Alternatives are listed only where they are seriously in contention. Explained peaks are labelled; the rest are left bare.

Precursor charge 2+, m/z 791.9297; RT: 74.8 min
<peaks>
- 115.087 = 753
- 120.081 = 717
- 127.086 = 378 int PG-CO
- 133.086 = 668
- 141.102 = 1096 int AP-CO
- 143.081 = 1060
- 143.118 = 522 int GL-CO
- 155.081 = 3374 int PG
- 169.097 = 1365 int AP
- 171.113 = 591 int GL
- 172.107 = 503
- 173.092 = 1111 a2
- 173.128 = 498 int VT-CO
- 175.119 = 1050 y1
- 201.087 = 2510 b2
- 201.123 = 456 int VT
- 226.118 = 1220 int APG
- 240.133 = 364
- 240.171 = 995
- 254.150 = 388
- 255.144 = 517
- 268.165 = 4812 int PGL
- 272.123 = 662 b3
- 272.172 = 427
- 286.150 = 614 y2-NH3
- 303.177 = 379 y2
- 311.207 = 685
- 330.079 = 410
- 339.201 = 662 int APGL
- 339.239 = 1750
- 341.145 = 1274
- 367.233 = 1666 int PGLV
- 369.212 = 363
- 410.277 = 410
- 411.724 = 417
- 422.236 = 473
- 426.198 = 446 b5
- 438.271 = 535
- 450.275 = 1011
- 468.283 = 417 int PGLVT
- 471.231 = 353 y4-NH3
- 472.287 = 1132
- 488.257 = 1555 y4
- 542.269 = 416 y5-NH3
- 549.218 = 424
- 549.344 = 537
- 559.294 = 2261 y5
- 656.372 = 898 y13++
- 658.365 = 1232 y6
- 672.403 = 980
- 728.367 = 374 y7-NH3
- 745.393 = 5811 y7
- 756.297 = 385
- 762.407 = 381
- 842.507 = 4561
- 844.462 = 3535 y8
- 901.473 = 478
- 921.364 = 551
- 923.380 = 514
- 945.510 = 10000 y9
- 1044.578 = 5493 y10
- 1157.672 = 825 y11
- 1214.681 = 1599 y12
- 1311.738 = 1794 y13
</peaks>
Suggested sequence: AEAPGLVTVSVAGQQR
Probability correct: 0.99
Monoisotopic mass: 1581.8475 Da
Mass error: -1.7 ppm
Matched intensity: 72%
Bond coverage: 13 of 15
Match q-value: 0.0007
Source protein: Large ribosomal subunit protein bL32 (rpmF, A0R3I9)
Precursor neutral mass: 1581.845 Da

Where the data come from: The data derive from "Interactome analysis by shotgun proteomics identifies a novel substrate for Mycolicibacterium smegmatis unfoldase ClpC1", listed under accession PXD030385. Sample source (organism): Mycolicibacterium smegmatis MC2 155. The proteins had been digested by trypsin. Instrument | Q Exactive.